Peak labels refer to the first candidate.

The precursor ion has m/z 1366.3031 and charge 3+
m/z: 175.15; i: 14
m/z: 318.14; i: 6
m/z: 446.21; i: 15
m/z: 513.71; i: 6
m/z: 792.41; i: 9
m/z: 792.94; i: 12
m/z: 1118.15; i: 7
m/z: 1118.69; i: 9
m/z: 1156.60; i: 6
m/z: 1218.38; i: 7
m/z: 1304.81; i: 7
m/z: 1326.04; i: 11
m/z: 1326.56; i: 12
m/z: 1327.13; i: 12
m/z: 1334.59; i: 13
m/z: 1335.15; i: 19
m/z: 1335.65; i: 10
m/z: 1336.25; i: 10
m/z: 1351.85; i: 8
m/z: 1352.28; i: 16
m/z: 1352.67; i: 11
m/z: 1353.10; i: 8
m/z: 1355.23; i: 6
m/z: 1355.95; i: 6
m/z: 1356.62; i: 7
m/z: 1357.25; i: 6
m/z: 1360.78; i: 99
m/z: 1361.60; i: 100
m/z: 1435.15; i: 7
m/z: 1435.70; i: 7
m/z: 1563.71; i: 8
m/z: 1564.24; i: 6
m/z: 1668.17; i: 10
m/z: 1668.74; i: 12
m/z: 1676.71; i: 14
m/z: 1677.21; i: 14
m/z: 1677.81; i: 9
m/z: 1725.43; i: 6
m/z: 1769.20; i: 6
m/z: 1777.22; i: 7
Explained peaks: 175.15 y1+ +R | 513.71 y8++ | 1334.59 y25++ | 1435.15 y27++ +TV | 1563.71 y30++ +AGE | 1676.71 y32++ +PE | 1118.15 y32+++ | 1777.22 y34++ +SN | 318.14 b2+ +WM | 446.21 b3+ +Q | 792.41 y13++ or b15++ | 1326.04 y25-H2O++ or y25-NH3++
Top hit: WMQVSNPEAGETVPGGQAQTGASTESGRQEWSSTHPRR
Chance of being right: 90%
PTMs: none | Formula: C170H262N56O61S | Precursor error: +0.8 ppm | Intensity explained: 21% | Backbone bonds with an ion: 9 of 37 | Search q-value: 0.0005 | Protein match: Cornulin (CRNN, Q9UBG3) | Location: 387-424 | Species: Homo sapiens

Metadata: Taxonomy: Homo sapiens. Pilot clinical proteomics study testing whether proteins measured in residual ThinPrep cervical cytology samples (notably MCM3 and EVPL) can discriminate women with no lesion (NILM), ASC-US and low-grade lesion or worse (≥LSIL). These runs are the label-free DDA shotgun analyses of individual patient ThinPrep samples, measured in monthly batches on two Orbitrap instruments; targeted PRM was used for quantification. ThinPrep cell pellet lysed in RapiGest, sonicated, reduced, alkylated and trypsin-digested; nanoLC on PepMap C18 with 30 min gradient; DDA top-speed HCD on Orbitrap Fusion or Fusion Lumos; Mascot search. Sample conditions: material: cervical cytology cells (ThinPrep liquid-based sample); method: Orbitrap Fusion Lumos, DDA. Proteins were digested with trypsin. Fragments were measured at unit resolution, so match them within 0.5 m/z.